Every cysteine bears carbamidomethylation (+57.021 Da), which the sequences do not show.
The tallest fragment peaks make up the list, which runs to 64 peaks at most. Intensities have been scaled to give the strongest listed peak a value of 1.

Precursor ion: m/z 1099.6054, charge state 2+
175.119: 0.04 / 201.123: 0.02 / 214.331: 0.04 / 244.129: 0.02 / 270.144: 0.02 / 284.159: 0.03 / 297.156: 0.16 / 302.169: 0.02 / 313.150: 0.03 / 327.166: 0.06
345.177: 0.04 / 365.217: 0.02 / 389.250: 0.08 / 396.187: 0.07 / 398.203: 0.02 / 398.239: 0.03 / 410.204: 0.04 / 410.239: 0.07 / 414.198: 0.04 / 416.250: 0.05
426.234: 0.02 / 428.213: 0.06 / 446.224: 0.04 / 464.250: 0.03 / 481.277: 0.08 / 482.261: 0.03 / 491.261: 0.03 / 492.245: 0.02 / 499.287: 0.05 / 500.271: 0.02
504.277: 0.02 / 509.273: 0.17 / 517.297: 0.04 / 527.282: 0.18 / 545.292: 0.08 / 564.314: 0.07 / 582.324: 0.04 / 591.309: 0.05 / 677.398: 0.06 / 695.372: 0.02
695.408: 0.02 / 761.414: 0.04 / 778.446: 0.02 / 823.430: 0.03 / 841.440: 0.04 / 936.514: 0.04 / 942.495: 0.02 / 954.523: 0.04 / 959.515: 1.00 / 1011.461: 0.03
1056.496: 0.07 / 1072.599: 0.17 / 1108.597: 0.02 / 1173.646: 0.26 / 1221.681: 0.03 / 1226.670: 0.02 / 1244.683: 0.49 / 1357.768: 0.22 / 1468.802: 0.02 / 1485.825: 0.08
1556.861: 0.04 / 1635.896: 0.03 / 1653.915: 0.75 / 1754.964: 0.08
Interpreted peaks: y(1) 175.119; SL internal 201.123; b(3) 244.129; TPA internal 270.144; SLT-18 internal 284.159; PAQ internal 297.156; SLT internal 302.169; b(4)-18 313.150; GSSL internal 345.177; y(3) 389.250; TPAQ internal 398.203; PAQI internal 410.239; b(5)-18 426.234; PAQIA internal 481.277; y(4) 504.277; a(6) 517.297; b(6)-18 527.282; b(6) 545.292; PAQIAT internal 582.324; y(5) 591.309; b(8)-18 695.372; y(7) 761.414; b(9)-18 823.430; b(9) 841.440; b(10)-18 936.514; y(9)-17 942.495; b(10) 954.523; y(9) 959.515; y(10) 1072.599; b(12)-18 1108.597; y(11) 1173.646; b(13)-18 1221.681; y(12)-18 1226.670; y(12) 1244.683; y(13) 1357.768; y(14)-17 1468.802; y(14) 1485.825; y(15) 1556.861; y(16)-18 1635.896; y(16) 1653.915; y(17) 1754.964
Putative peptide: VGSSLTPAQIATLPTGLSDTLR
Confidence: 0.99
PTMs: none
Calculated monoisotopic mass: 2197.1954 Da
Mass error: +0.4 ppm
Matched intensity: 81%
Cleavages seen: 15 of 21
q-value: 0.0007
Protein's organism: Synechocystis sp.
Measured neutral mass: 2197.196 Da
Order not shown by the fragments: V1-S3, S4-L5, P14-T15, G16-L17, T20-L21

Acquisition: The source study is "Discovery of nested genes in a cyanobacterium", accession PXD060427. organism=Synechocystis sp. PCC 6803. The study combined ribosome profiling and deep proteomics to identify nested genes in the cyanobacterium Synechocystis sp. PCC 6803. FLAG-tagged proteins, including nested-gene products and their host-gene products, with sfGFP-FLAG as control, were expressed from a rhamnose-inducible plasmid and subjected to anti-FLAG co-immunoprecipitation in triplicate. enzyme=trypsin. The spectra were recorded on Q Exactive HF. Peaks come from MaxQuant's processed lists, in which most multiply charged fragments are given as 1+.